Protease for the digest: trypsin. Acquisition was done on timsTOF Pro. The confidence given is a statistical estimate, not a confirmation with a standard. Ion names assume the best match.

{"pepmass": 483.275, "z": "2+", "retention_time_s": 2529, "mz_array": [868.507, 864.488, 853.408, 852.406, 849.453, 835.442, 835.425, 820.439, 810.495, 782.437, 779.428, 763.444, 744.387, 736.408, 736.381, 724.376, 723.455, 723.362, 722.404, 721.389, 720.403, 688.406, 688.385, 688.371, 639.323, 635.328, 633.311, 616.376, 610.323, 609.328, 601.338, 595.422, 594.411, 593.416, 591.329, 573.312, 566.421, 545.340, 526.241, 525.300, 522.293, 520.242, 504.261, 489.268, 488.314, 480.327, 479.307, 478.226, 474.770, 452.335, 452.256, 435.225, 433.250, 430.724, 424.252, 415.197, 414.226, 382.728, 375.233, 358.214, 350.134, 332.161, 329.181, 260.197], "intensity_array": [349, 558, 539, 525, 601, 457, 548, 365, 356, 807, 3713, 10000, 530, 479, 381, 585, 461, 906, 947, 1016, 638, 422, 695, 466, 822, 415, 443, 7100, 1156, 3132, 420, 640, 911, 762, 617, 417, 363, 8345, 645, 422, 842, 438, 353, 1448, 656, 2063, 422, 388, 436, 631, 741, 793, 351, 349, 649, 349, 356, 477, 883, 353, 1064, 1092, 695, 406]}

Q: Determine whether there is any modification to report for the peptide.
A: None.

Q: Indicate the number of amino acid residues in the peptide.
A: 9 residues long.

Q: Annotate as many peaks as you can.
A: y3 +SLR (375.233); y4 +L (488.314); y5 +G (545.340); y6 +A (616.376); y7 +F (763.444); y8 +T (864.488); b5 (478.226); y3-17 (358.214); b3-18 (332.161); b6-18 (573.312); precursor-17^2+ (474.770); int AGLS (329.181)

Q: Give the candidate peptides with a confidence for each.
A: TTFAGLSLR, almost certain

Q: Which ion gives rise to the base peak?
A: m/z 763.444 is labelled y7, which refers to the last 7 residues (FAGLSLR), charge 1+.

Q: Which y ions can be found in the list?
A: y3, y4, y5, y6, y7 and y8.

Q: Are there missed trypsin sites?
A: None.

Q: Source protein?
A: Diguanylate cyclase (CE91St7_42740, A0AA37KIR3), residues 17 to 25; the same sequence is also encoded elsewhere (other genes: 3).